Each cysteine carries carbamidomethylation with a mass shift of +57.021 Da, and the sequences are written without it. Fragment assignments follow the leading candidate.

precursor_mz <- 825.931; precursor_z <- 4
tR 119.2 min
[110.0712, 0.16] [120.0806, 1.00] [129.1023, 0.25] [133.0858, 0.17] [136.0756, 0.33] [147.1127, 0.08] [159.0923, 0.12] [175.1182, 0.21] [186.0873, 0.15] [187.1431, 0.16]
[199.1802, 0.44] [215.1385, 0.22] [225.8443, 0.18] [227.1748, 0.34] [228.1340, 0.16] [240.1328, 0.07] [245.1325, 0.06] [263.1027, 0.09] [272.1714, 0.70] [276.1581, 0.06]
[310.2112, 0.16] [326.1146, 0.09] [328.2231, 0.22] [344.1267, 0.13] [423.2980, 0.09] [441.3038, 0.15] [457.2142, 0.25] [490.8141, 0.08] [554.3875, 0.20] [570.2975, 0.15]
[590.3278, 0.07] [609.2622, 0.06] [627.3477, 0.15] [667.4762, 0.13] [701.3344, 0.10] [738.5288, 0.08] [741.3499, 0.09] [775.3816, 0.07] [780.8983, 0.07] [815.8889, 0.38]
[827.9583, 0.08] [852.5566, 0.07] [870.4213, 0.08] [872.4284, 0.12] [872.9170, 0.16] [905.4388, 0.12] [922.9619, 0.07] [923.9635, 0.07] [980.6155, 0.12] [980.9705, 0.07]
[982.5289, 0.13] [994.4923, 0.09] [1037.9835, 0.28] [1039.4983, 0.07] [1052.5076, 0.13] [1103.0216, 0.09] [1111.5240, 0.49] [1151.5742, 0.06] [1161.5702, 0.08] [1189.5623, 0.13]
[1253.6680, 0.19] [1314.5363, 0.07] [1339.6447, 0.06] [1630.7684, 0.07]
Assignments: 147.11 [y(1)] | 276.16 [y(2)] | 590.33 [y(4)] | 905.44 [y(7)] | 1052.51 [y(8)] | 1151.57 [y(9)] | 1339.64 [y(11)] | 1630.77 [y(14)] | 815.89 [y(14)^2+] | 872.43 [y(15)^2+] | 922.96 [y(16)^2+] | 1037.98 [y(18)^2+] | 1111.52 [y(19)^2+] | 741.35 [y(19)^3+] | 1189.56 [y(21)^2+] | 227.17 [b(2)] | 328.22 [b(3)] | 441.30 [b(4)] | 554.39 [b(5)] | 667.48 [b(6)] | 852.56 [b(8)] | 980.62 [b(10)] | 129.10 [y(1)-18] | 1103.02 [y(19)-17^2+] | 310.21 [b(3)-18] | 423.30 [b(4)-18] | 199.18 [a(2)] | 186.09 [int AN] | 187.14 [int IT-28] | 215.14 [int IT] | 228.13 [int AGV] | 263.10 [int FD] | 120.08 [imm. F] | 159.09 [imm. W]
Rank 1: IITLLLANAGVFDDTLGSFSTVFGEEWKEK (prob. 0.99)
Elemental formula: C153H234N34O47 | Monoisotopic mass: 3299.6966 Da | Matched intensity: 60% | Cleavages seen: 20 of 29 | Taxon: Homo sapiens

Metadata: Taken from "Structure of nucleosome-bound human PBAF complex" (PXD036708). The biological material was derived from Homo sapiens. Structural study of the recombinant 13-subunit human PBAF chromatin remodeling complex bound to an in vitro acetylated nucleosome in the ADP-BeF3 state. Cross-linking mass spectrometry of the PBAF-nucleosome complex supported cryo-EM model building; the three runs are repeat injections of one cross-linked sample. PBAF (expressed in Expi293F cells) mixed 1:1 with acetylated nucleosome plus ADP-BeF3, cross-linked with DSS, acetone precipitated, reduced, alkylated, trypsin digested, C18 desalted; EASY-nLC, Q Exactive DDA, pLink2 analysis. Sample details: strain: Expi293F; material: purified recombinant PBAF complex bound to acetylated nucleosome; treatment: DSS cross-linking with ADP-BeF3. Digested with trypsin. Fragment spectra were generated by HCD and measured on Q Exactive.